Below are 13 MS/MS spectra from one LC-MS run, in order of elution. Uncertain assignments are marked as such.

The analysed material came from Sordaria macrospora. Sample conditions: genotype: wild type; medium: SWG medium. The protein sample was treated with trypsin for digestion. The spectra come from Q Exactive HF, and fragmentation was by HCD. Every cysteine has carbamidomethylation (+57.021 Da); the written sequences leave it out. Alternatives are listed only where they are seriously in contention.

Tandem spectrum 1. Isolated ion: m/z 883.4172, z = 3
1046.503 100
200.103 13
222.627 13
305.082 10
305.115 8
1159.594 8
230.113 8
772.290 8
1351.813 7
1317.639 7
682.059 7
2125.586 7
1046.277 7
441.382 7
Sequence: AQTQTQTQGDEAASAIPATEEEDKK via the M+1 peak - tentative, 55% or something unlisted - tentative, 45%
Peaks accounted for:
1046.503 → y9
1159.594 → y10 +I
1317.639 → y12 +SA
200.103 → b2 +AQ
230.113 → internal QT

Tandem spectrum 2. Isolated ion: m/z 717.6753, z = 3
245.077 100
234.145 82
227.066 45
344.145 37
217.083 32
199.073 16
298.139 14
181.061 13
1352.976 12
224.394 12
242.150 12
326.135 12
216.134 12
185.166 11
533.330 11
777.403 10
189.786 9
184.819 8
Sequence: EDVLQDESNSQKDESLVSK via the M+1 peak - leaning, 80% or EDVLQDESN(deam)SQKDESLVSK - doubtful, 5% or something unlisted - doubtful, 15%
Either deamidation, or the instrument picked a heavier isotope.
From protein: UDP-glucose:glycoprotein glucosyltransferase (SMACR_03536, A0A8S9A3Y6)
Position in protein: 1148-1166
Protein's organism: Sordaria macrospora
Peaks accounted for, assuming the first:
234.145 → y2 +SK
533.330 → y5 +SLV
777.403 → y7 +DE
245.077 → b2 +ED
344.145 → b3 +V
216.134 → y2-H2O
227.066 → b2-H2O
326.135 → b3-H2O
217.083 → a2
242.150 → internal LQ

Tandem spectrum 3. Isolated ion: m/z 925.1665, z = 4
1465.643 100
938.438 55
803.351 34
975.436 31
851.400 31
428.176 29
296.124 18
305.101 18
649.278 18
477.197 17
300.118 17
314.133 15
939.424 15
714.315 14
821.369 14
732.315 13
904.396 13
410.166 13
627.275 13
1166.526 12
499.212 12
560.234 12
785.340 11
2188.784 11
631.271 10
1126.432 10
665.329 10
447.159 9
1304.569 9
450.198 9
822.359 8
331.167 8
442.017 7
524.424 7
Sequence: TAPSEYTATAPDSQAQQTGTSHPSDEVSGEQQYAR via the M+2 peak - tentative, 55% or something unlisted - tentative, 45%
Peaks accounted for:
665.329 → y5
851.400 → y7 +GE
938.438 → y8 +S
1166.526 → y10 +EV
1465.643 → y13 +PSD
649.278 → b6
821.369 → b8 +TA
631.271 → b6-H2O
732.315 → b7-H2O
803.351 → b8-H2O
904.396 → b9-H2O
975.436 → b10-H2O
296.124 → internal PSE-H2O
300.118 → internal PDS
314.133 → internal PSE
428.176 → internal PDSQ
477.197 → internal PSEY
499.212 → internal PDSQA

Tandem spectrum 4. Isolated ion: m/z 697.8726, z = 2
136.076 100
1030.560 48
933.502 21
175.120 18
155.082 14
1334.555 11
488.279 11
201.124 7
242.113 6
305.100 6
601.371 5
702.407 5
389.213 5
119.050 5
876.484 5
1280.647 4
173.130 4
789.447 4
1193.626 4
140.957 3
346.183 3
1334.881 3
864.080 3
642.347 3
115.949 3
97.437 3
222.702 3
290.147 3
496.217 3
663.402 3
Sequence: ISYPGSSTLVVDR via the M+1 peak - confident, 99%
Monoisotopic mass: 1392.7249 Da
Cleavages seen: 12 of 12
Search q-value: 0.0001
From protein: Pre-mRNA-splicing factor (SMACR_02141, A0A8S8ZTB4)
Position in protein: 386-398
Protein's organism: Sordaria macrospora
Peaks accounted for:
175.120 → y1 +R
290.147 → y2 +D
389.213 → y3 +V
488.279 → y4 +V
601.371 → y5 +L
702.407 → y6 +T
789.447 → y7 +S
876.484 → y8 +S
933.502 → y9 +G
1030.560 → y10 +P
1193.626 → y11 +Y
1280.647 → y12 +S
201.124 → b2 +IS
173.130 → a2
155.082 → internal PG
242.113 → internal PGS
136.076 → Y immonium

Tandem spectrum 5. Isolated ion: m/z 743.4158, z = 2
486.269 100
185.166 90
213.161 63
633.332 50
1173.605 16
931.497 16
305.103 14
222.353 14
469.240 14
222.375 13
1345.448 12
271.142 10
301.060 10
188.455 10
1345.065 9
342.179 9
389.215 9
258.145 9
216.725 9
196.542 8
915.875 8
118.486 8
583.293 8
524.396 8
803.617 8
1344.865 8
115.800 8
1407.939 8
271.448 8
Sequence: LVVGNAGQIFPNQK via the M+1 peak - fairly confident, 90%
Monoisotopic mass: 1483.8147 Da
Cleavages seen: 6 of 13
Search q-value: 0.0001
From protein: General negative regulator of transcription subunit 1 (SMACR_03402, A0A8S8ZQ14)
Position in protein: 11-24
Protein's organism: Sordaria macrospora
Peaks accounted for:
389.215 → y3 +NQK
486.269 → y4 +P
633.332 → y5 +F
931.497 → y8 +GQI
1173.605 → y11 +GNA
213.161 → b2 +LV
258.145 → y2-NH3
469.240 → y4-NH3
185.166 → a2
271.142 → internal VGN
342.179 → internal VGNA

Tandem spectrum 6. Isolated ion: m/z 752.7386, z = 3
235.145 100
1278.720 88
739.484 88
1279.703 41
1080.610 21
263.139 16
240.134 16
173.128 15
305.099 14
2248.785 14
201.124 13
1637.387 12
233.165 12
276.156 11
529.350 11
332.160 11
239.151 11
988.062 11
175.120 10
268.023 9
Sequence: YVSLEEQKPTPEDPLLLQR via the M+1 peak - fairly confident, 90%
Monoisotopic mass: 2254.1845 Da
Cleavages seen: 6 of 18
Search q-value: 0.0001
From protein: DNA-directed RNA polymerase subunit (SMACR_02360, A0A8S8ZYT4)
Position in protein: 887-905
Protein's organism: Sordaria macrospora
Peaks accounted for:
175.120 → y1 +R
529.350 → y4 +LLQ
739.484 → y6 +PL
1080.610 → y9 +PED
1278.720 → y11 +PT
263.139 → b2 +YV
332.160 → b3-H2O
235.145 → a2
173.128 → internal SL-CO
201.124 → internal SL

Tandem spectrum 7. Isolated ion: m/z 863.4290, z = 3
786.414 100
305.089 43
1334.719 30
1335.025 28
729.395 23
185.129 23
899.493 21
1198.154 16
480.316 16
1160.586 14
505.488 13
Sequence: AIITVSAN(deam)ASQNEQTCIGPNELTR - doubtful, 15% or AIITVSANASQN(deam)EQTCIGPNELTR - doubtful, 15% or AIITVSANASQNEQTCIGPNELTR via the M+1 peak - doubtful, 15% or something unlisted - tentative, 55%
Either deamidation, or the instrument picked a heavier isotope.
Peaks accounted for, assuming the first:
729.395 → y6
786.414 → y7 +G
899.493 → y8 +I
1160.586 → y10 +TC
185.129 → b2 +AI
480.316 → b5-H2O

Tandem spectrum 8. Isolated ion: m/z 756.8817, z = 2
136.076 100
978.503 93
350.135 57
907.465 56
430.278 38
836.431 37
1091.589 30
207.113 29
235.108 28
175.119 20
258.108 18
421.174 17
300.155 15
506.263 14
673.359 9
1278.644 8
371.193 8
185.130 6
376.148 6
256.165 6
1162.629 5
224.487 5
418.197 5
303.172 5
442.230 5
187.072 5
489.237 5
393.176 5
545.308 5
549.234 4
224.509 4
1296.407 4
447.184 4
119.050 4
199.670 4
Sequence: YADALAAYQDALAR via the M+1 peak - confident, 99%
Monoisotopic mass: 1510.7416 Da
Cleavages seen: 10 of 13
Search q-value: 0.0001
From protein: Tetratricopeptide repeat protein 1 (SMACR_08103, A0A8S8ZQF8)
Position in protein: 241-254
Protein's organism: Sordaria macrospora
Peaks accounted for:
175.119 → y1 +R
430.278 → y4 +ALA
545.308 → y5 +D
673.359 → y6 +Q
836.431 → y7 +Y
907.465 → y8 +A
978.503 → y9 +A
1091.589 → y10 +L
1162.629 → y11 +A
235.108 → b2 +YA
350.135 → b3 +D
421.174 → b4 +A
207.113 → a2
393.176 → a4
185.130 → internal AL
187.072 → internal AD
256.165 → internal ALA
258.108 → internal ADA
300.155 → internal DAL
371.193 → internal ADAL
136.076 → Y immonium

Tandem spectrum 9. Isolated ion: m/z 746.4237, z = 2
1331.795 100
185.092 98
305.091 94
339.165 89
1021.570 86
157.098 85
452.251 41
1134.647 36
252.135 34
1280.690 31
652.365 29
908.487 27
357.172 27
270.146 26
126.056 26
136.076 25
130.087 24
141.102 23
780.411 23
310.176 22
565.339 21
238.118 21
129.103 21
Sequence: SPATLLQQSLAAYK via the M+1 peak - confident, 99%
Monoisotopic mass: 1489.8140 Da
Cleavages seen: 9 of 13
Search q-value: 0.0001
From protein: TPR repeat-containing protein (SMACR_07281, A0A8S8ZLY3)
Position in protein: 778-791
Protein's organism: Sordaria macrospora
Peaks accounted for:
310.176 → y2 +YK
452.251 → y4 +AA
565.339 → y5 +L
652.365 → y6 +S
780.411 → y7 +Q
908.487 → y8 +Q
1021.570 → y9 +L
1134.647 → y10 +L
185.092 → b2 +SP
357.172 → b4 +AT
129.103 → y1-H2O
130.087 → y1-NH3
238.118 → b3-H2O
339.165 → b4-H2O
157.098 → a2
252.135 → internal PAT-H2O
270.146 → internal PAT
136.076 → Y immonium

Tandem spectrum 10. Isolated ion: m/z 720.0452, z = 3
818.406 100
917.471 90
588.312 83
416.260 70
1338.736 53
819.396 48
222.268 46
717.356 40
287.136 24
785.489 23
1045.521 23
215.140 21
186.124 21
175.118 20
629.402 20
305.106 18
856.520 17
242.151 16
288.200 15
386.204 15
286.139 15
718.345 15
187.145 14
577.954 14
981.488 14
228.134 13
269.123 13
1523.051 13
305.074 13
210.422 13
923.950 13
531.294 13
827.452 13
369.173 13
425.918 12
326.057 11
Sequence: ATNVQGDIVTLQVTEGDLAGR via the M+1 peak - confident, 98%
Monoisotopic mass: 2156.1073 Da
Cleavages seen: 10 of 20
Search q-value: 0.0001
From protein: Transcription elongation factor SPT5 (SMACR_07456, A0A8S8ZBN5)
Position in protein: 509-529
Protein's organism: Sordaria macrospora
Peaks accounted for:
175.118 → y1 +R
416.260 → y4 +LAG
531.294 → y5 +D
588.312 → y6 +G
717.356 → y7 +E
818.406 → y8 +T
917.471 → y9 +V
1045.521 → y10 +Q
287.136 → b3 +ATN
386.204 → b4 +V
269.123 → b3-H2O
369.173 → b4-NH3
981.488 → b10-H2O
187.145 → internal TL-CO
215.140 → internal TL
228.134 → internal VQ
242.151 → internal LQ
286.139 → internal GDI

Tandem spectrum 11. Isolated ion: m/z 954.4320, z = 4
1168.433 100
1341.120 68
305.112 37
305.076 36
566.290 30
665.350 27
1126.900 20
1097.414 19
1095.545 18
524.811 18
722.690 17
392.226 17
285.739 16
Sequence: DAQGTHADGDEAPQEQISLVEGGPGEEDESVVYEVR via the M+2 peak - tentative, 50% or something unlisted - tentative, 50%
Peaks accounted for:
566.290 → y4
665.350 → y5 +V
1095.545 → y9
1097.414 → b11
1168.433 → b12 +A

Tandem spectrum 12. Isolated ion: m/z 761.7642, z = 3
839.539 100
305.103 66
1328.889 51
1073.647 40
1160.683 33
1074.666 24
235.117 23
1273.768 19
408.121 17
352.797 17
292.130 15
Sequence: VAM(ox)SFGVLSTISPHPVLILER via the M+1 peak - tentative, 60% or something unlisted - tentative, 40%
Peaks accounted for:
839.539 → y7
1073.647 → y9 +PH
1160.683 → y10 +S
1273.768 → y11 +I
235.117 → internal PH
292.130 → internal SFG

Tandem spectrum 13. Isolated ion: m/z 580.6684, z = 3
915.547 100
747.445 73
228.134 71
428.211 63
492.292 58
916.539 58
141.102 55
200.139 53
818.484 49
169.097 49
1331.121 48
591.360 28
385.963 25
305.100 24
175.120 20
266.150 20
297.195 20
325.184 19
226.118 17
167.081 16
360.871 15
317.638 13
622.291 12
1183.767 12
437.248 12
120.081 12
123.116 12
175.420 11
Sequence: NLEALPSVPAGVVFGIR via the M+1 peak - confident, 99%
Monoisotopic mass: 1737.9778 Da
Cleavages seen: 8 of 16
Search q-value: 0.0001
From protein: Ribosome assembly protein 1 (SMACR_00094, A0A8S8ZSA5)
Position in protein: 563-579
Protein's organism: Sordaria macrospora
Peaks accounted for:
175.120 → y1 +R
492.292 → y4 +FGI
591.360 → y5 +V
747.445 → y7 +GV
818.484 → y8 +A
915.547 → y9 +P
228.134 → b2 +NL
428.211 → b4 +EA
200.139 → a2
141.102 → internal PA-CO
169.097 → internal PA
226.118 → internal PAG
325.184 → internal VPAG
120.081 → F immonium